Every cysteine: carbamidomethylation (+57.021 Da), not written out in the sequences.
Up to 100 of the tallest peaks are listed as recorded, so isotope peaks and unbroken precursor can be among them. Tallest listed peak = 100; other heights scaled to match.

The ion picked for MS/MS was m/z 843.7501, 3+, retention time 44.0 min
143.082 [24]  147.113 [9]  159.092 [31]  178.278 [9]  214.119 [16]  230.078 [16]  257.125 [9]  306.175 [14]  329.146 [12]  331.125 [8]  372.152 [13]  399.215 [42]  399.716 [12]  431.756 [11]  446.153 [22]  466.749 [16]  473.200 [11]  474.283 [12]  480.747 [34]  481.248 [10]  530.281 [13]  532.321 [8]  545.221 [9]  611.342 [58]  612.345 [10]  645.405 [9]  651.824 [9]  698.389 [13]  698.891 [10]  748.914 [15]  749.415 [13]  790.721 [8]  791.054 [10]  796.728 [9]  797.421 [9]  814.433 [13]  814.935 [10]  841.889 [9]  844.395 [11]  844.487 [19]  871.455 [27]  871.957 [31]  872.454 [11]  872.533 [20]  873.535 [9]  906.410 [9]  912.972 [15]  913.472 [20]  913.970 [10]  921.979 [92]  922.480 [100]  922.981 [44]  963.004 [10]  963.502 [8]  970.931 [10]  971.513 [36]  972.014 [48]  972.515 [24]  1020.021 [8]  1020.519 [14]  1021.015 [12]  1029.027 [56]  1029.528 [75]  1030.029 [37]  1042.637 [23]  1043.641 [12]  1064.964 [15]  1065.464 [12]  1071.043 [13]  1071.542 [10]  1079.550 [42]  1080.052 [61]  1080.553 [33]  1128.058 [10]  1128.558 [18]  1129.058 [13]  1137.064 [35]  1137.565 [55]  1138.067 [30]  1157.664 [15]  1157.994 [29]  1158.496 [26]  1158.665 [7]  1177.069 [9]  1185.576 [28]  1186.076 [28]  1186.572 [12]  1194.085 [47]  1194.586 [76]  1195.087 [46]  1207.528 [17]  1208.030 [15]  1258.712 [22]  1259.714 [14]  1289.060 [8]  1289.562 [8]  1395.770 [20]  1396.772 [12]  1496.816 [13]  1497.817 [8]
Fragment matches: y1 at 147.113, y5 at 532.321, y6 at 645.405, y8 at 872.533, y10 at 1042.637, y11 at 1157.664, y12 at 1258.712, y13 at 1395.770, y13²⁺ at 698.389, y14 at 1496.816, y14²⁺ at 748.914, y15²⁺ at 814.433, y16²⁺ at 871.455, y17²⁺ at 921.979, y18²⁺ at 971.513, y19²⁺ at 1029.027, y20²⁺ at 1079.550, y21²⁺ at 1137.064, y22²⁺ at 1194.085, b1 at 143.082, b2 at 257.125, b3 at 372.152, b4 at 473.200, y17-H2O²⁺ at 912.972, y17-NH3²⁺ at 913.472, y18-NH3²⁺ at 963.004, y19-H2O²⁺ at 1020.021, y19-NH3²⁺ at 1020.519, y20-NH3²⁺ at 1071.043, y21-H2O²⁺ at 1128.058, y21-NH3²⁺ at 1128.558, y22-NH3²⁺ at 1185.576, internal VN at 214.119, internal ND at 230.078, internal NDT at 331.125, internal NDTD at 446.153, y13²⁺+i at 698.891, y14²⁺+i at 749.415, y15²⁺+i at 814.935, y16²⁺+i at 871.957, y16²⁺+2i at 872.454, y8+i at 873.535, y17-NH3²⁺+i at 913.970, y17²⁺+i at 922.480, y17²⁺+2i at 922.981, y18-NH3²⁺+i at 963.502, y18²⁺+i at 972.014, y18²⁺+2i at 972.515, y19-NH3²⁺+i at 1021.015, y19²⁺+i at 1029.528, y19²⁺+2i at 1030.029, y10+i at 1043.641, y20-NH3²⁺+i at 1071.542, y20²⁺+i at 1080.052, y20²⁺+2i at 1080.553, y21-NH3²⁺+i at 1129.058, y21²⁺+i at 1137.565, y21²⁺+2i at 1138.067, y11+i at 1158.665, y22-NH3²⁺+i at 1186.076, y22-NH3²⁺+2i at 1186.572, y22²⁺+i at 1194.586, y22²⁺+2i at 1195.087, y12+i at 1259.714, y13+i at 1396.772, y14+i at 1497.817
Best candidate: [+43.0058]-VNDTDVTNMTHTDAVNLLRAASK
Conf.: about even, 50%
Observed mass: 2528.228 Da

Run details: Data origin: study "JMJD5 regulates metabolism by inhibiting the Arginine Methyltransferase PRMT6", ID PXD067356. The study covers Homo sapiens and Mus musculus. PAC digest on HILIC beads (KingFisher) with trypsin; nanoLC on 25 cm Aurora C18 column, 70 min gradient; Orbitrap Fusion Lumos, DIA mode (45 windows). Conditions of this sample: genotype: JMJD5 catalytically dead mutant. The protease here was trypsin. Instrument used: Orbitrap Fusion Lumos. Fragmentation used: HCD.